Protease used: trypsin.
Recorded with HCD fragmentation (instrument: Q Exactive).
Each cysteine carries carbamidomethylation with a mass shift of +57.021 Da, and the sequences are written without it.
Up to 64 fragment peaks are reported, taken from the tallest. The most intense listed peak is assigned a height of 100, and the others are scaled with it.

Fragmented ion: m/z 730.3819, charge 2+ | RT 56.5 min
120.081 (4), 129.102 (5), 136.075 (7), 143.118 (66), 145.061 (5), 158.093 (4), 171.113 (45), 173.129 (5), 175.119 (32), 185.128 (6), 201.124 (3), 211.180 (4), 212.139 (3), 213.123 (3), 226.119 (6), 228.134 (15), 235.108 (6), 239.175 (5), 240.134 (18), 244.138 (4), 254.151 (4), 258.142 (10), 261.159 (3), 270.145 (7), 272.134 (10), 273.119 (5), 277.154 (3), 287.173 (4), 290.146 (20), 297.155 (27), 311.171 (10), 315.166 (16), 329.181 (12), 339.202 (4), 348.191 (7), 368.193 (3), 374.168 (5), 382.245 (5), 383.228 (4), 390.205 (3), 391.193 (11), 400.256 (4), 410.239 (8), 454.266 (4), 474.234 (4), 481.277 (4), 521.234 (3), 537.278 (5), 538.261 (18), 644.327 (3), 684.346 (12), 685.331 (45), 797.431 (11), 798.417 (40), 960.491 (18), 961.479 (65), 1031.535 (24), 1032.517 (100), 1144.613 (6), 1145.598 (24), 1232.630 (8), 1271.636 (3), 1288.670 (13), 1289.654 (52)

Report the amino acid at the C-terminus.
R, that is, arginine.

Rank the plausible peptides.
AVGSIAYLFFTN[+0.9840]R, very high, 99%

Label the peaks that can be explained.
120.081 = immonium F | 136.075 = immonium Y | 143.118 = a2 | 145.061 = internal GS | 158.093 = y1-NH3 | 171.113 = b2 | 173.129 = internal SI-CO | 175.119 = y1 | 185.128 = internal IA | 201.124 = internal SI | 228.134 = b3 | 235.108 = internal AY | 240.134 = internal GSI-H2O | 258.142 = internal GSI | 261.159 = internal LF | 272.134 = y2-H2O | 273.119 = y2-NH3 | 277.154 = internal YL | 287.173 = a4 | 290.146 = y2 | 297.155 = b4-H2O | 315.166 = b4 | 329.181 = internal GSIA | 348.191 = internal IAY | 374.168 = y3-NH3 | 391.193 = y3 | 410.239 = b5-H2O | 481.277 = b6-H2O | 521.234 = y4-NH3 | 538.261 = y4 | 685.331 = y5 | 798.417 = y6 | 961.479 = y7 | 1032.517 = y8 | 1145.598 = y9 | 1232.630 = y10 | 1271.636 = y11-H2O | 1289.654 = y11

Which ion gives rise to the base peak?
Ion: y8. m/z: 1032.517. Corresponds to the last 8 residues (AYLFFTNR), charge 1+.

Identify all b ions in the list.
b2, b3 and b4.